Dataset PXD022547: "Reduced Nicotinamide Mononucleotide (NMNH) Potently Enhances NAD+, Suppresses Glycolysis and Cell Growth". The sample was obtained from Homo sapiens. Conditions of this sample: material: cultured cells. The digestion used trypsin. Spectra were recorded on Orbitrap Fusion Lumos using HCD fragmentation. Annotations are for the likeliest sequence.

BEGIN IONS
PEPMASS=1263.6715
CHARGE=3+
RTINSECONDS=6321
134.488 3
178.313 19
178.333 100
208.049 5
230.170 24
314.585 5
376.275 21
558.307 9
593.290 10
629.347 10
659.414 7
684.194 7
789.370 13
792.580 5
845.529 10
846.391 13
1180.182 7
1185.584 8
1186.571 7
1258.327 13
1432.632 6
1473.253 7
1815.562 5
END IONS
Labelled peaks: y1 +K[+229.1629] (376.28) | y5 (845.53) | y7++ +K[+229.1629]D (659.41) | b3 +[+229.1629]-AQE (558.31) | b4 +A (629.35) | b5 +C[+57.0215] (789.37) | b6 +G (846.39) | b9 +PLE (1185.58) | whole tag (230.17)
Putative peptide: [+229.1629]-AQEAC[+57.0215]GPLEMDSALSVVQNLEK[+229.1629]DLQEVK[+229.1629] 90%
Chemical formula: C154[13C]12H277N38[15N]3O54S2
Monoisotopic mass: 3787.9945 Da
Bond coverage: 8 of 27
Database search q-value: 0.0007
Observed mass: 3787.993 Da
Residues the ladder does not order: A1-E3, P7-E9, M10-E21, K22-D23, L24-V27